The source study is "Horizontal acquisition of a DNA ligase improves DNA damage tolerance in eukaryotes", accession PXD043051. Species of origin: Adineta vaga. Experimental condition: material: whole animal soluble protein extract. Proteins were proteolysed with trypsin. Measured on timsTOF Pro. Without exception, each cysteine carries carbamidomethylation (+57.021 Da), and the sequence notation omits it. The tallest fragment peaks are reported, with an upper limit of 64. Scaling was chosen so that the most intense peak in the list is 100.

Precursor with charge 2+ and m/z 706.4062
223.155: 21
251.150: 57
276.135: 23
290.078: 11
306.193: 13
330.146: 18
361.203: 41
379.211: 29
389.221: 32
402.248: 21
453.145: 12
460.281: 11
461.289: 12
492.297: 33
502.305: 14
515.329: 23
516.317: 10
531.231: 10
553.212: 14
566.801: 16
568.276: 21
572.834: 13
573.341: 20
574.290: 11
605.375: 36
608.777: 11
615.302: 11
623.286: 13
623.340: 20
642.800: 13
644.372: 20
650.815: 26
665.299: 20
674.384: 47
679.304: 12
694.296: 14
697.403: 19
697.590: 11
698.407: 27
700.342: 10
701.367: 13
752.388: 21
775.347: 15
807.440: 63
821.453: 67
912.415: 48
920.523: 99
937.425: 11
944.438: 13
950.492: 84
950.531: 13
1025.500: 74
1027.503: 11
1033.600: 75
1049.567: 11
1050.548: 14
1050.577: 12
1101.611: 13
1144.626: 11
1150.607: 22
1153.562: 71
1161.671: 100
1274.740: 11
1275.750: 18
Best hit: HLQIIYEINLR
How sure: 99%
Runners-up: none
Mods: none
Monoisotopic mass: 1410.7983 Da
Matched intensity: 39%
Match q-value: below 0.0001
From protein: Alpha-1,4 glucan phosphorylase (EDS130_LOCUS19911, A0A814AX13)
Order not fixed by the main ion series: N9-R11
Fragment assignments:
1161.671 y9
920.523 y7
1033.600 y8
807.440 y6
251.150 b2
361.203 b3-H2O
605.375 b5
492.297 b4
379.211 b3
515.329 y4
402.248 y3
223.155 a2
644.372 y5
697.403 p-H2O^2
1274.740 y10
1144.626 y9-NH3
Likely also present: IFQLCEYVVDK/2 at m/z 707.36, with b3 389.221, y4 460.281, b4 502.305, y5 623.340, y6 752.388, y7 912.415, y8 1025.500, y9 1153.562